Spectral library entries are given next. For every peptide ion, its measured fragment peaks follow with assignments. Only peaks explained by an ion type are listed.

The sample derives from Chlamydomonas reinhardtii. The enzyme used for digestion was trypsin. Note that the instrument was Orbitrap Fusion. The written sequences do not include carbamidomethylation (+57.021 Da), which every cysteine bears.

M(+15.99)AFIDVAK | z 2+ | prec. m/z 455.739
    72.081,100 [immonium V]
    120.081,95 [immonium F]
    147.112,85 [y(1)]
    86.097,83 [immonium L/I]
    191.084,80 [a(2)]
    129.102,64 [y(1)-H2O]
    84.081,60 [immonium K-NH3]
    423.739,53 [p-CH4SO++]
    218.149,51 [y(2)]
    432.244,49 [y(4)]
    545.325,45 [y(5)]
    130.086,41 [y(1)-NH3]
    692.395,39 [y(6)]
    317.217,36 [y(3)]
    219.080,20 [b(2)]
    376.185,16 [int FID]
    200.139,13 [y(2)-H2O]
ID confidence: near certain, 99%

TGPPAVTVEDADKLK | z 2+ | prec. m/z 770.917
    691.879,100 [y(13)++]
    1285.698,51 [y(12)]
    1018.541,47 [y(9)]
    129.102,26 [y(1)-H2O]
    1117.602,21 [y(10)]
    1188.648,14 [y(11)]
    266.149,14 [int PPA]
    574.356,13 [y(5)]
    147.112,13 [y(1)]
    424.218,12 [b(5)]
    388.292,12 [y(3)]
    643.352,11 [y(12)++]
    917.492,11 [y(8)]
    256.129,11 [b(3)]
    818.425,10 [y(7)]
    523.289,9 [b(6)]
    365.218,9 [int PPAV]
    683.371,8 [y(13)-NH3++]
    260.196,8 [y(2)]
    406.206,8 [b(5)-H2O]
    130.086,7 [y(1)-NH3]
    169.096,6 [int PA]
    323.171,6 [int GPPA]
    505.277,6 [b(6)-H2O]
    155.081,6 [int GP]
    682.869,6 [y(13)-H2O++]
    1267.677,6 [y(12)-H2O]
    689.377,6 [y(6)]
    127.086,6 [int GP-CO]
    159.076,5 [b(2)]
    268.165,5 [int PAV]
    720.391,4 [y(14)++]
ID confidence: near certain, 99%

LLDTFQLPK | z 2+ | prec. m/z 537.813
    86.097,100 [immonium L/I]
    199.180,49 [a(2)]
    848.446,26 [y(7)]
    244.165,25 [y(2)]
    492.209,13 [int DTFQ]
    227.175,11 [b(2)]
    276.134,10 [int FQ]
    733.421,8 [y(6)]
    357.249,7 [y(3)]
    101.071,6 [immonium Q]
    961.532,3 [y(8)]
    830.432,3 [y(7)-H2O]
    632.378,3 [y(5)]
    129.102,2 [y(1)-H2O]
    226.155,2 [y(2)-H2O]
    229.117,2 [int LD]
    147.112,2 [y(1)]
    217.082,2 [int DT]
ID confidence: near certain, 99%